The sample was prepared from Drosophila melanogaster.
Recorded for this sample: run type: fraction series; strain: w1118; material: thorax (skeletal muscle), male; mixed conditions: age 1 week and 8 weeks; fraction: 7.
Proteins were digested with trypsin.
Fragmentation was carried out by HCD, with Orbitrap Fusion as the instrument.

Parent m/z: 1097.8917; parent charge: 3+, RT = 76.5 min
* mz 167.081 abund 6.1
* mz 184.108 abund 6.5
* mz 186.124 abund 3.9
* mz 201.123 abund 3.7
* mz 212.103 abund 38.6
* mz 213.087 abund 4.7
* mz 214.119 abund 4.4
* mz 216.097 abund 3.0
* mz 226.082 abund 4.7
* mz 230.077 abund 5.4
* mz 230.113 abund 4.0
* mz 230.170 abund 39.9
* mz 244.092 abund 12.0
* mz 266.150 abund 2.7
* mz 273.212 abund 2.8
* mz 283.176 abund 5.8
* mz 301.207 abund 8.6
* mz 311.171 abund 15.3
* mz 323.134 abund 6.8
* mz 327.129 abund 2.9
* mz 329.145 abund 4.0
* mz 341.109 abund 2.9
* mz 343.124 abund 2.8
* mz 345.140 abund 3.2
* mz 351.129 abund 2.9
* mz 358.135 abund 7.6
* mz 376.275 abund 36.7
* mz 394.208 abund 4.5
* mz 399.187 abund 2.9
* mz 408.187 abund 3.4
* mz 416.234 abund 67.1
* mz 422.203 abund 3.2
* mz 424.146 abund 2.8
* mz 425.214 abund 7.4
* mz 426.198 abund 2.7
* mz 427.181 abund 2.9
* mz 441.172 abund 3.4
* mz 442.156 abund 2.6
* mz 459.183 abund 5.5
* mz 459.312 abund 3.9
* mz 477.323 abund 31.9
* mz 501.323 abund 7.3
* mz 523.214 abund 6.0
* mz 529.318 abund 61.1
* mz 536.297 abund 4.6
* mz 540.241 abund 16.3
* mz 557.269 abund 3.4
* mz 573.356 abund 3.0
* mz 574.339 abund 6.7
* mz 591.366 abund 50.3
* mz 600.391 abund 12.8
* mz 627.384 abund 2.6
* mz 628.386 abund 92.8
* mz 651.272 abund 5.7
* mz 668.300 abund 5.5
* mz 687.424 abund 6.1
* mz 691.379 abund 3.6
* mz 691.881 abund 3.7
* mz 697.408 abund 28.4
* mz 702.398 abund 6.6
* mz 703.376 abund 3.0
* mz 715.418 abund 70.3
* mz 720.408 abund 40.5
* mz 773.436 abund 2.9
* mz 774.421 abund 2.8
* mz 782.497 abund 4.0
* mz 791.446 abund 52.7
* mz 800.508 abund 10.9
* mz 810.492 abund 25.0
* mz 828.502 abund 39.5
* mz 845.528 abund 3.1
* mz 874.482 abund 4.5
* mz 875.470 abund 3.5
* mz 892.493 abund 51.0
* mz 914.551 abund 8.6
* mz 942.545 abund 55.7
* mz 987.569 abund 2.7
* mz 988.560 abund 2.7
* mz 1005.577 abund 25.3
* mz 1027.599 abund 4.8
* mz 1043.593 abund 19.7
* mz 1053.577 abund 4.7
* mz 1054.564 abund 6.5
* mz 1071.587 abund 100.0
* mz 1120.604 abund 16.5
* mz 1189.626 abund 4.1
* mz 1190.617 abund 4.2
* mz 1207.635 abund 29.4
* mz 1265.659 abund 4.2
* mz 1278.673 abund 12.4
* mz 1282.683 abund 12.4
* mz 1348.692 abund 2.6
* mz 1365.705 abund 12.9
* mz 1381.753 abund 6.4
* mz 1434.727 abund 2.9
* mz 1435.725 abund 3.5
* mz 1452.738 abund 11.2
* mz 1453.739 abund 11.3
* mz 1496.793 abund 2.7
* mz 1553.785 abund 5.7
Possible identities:
* [TMT6plex]-ADLVSLNEPNVNDQTSSASDLTAENTK[TMT6plex] (very strong)
Modifications: a TMT 6/10/11-plex tag on the N-terminus and a TMT 6/10/11-plex tag on K27 | Chemical formula: C131[13C]8H229N35[15N]2O54 | Cleavages seen: 23 of 26 | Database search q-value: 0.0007 | Protein match: Uncharacterized protein, isoform E (Dmel\CG1674, Q9V4C1) | Precursor neutral mass: 3290.653 Da | Order not shown by the fragments: P9-N10, N12-Q14
Peak identities: 184.11 (PN-CO internal); 186.12 (NV-CO internal); 201.12 (SL internal); 212.10 (PN internal); 214.12 (NV internal); 216.10 (NT internal); 226.08 (NE-H2O internal); 230.08 (ND internal); 230.11 (QT internal); 230.17 (intact tag); 244.09 (NE internal); 273.21 (a(1)); 301.21 (b(1)); 311.17 (PNV internal); 327.13 (DQT-H2O internal); 329.15 (VND internal); 345.14 (DQT internal); 358.14 (NDQ internal); 376.28 (y(1)); 416.23 (b(2)); 425.21 (PNVN internal); 459.18 (NDQT internal); 459.31 (y(2)-H2O); 477.32 (y(2)); 501.32 (a(3)); 529.32 (b(3)); 540.24 (PNVND internal); 573.36 (y(3)-H2O); 574.34 (y(3)-NH3); 591.37 (y(3)); 600.39 (a(4)); 628.39 (b(4)); 668.30 (PNVNDQ internal); 687.42 (a(5)); 697.41 (b(5)-H2O); 702.40 (y(4)-H2O); 703.38 (y(4)-NH3); 715.42 (b(5)); 720.41 (y(4)); 773.44 (y(5)-H2O); 774.42 (y(5)-NH3); 791.45 (y(5)); 800.51 (a(6)); 810.49 (b(6)-H2O); 828.50 (b(6)); 874.48 (y(6)-H2O); 875.47 (y(6)-NH3); 892.49 (y(6)); 914.55 (a(7)); 942.55 (b(7)); 987.57 (y(7)-H2O); 1005.58 (y(7)); 1043.59 (a(8)); 1053.58 (b(8)-H2O); 1054.56 (b(8)-NH3); 1071.59 (b(8)); 1120.60 (y(8)); 1189.63 (y(9)-H2O); 1190.62 (y(9)-NH3); 1207.64 (y(9)); 1265.66 (b(10)-NH3); 1278.67 (y(10)); 1282.68 (b(10)); 1365.71 (y(11)); 1381.75 (b(11)); 1434.73 (y(12)-H2O); 1435.73 (y(12)-H2O isotope); 1452.74 (y(12)); 1453.74 (y(12) isotope); 1553.79 (y(13))